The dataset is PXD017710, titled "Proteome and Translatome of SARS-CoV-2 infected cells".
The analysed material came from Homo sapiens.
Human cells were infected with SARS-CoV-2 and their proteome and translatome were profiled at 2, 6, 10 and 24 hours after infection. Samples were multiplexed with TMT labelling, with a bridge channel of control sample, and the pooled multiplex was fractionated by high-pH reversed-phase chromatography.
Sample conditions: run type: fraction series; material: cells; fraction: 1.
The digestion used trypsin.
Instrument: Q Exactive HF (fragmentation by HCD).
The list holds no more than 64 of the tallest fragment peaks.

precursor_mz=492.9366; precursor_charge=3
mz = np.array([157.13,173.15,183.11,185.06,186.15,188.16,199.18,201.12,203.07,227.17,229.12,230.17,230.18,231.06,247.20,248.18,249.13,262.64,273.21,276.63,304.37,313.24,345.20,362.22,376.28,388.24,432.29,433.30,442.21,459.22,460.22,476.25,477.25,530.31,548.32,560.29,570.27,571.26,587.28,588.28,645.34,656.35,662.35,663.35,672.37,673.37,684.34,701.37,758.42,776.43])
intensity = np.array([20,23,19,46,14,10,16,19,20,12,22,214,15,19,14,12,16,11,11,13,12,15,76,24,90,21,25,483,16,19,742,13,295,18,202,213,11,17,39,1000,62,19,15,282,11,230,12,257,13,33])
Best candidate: [+229.1629]-DDQLLDDGK[+229.1629] - firm
Chemical formula: C57[13C]8H107N13[15N]2O23
Intensity explained: 85%
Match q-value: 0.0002
Protein: Elongin-B (ELOB, Q15370)
Observed mass: 1475.788 Da
Residues the ladder does not order: none
Ion assignments: int LL-CO = 199.18, int LD-CO = 201.12, int DD-CO = 203.07, int LL = 227.17, int LD = 229.12, cleaved tag = 230.17, int DD = 231.06, b1 = 345.20, y1 = 376.28, y2 = 433.30, b2-H2O = 442.21, b2 = 460.22, y3-H2O = 530.31, y3 = 548.32, a3 = 560.29, b3-H2O = 570.27, b3-NH3 = 571.26, b3 = 588.28, y4-H2O = 645.34, y4 = 663.35, a4 = 673.37, b4-NH3 = 684.34, b4 = 701.37, y5-H2O = 758.42, y5 = 776.43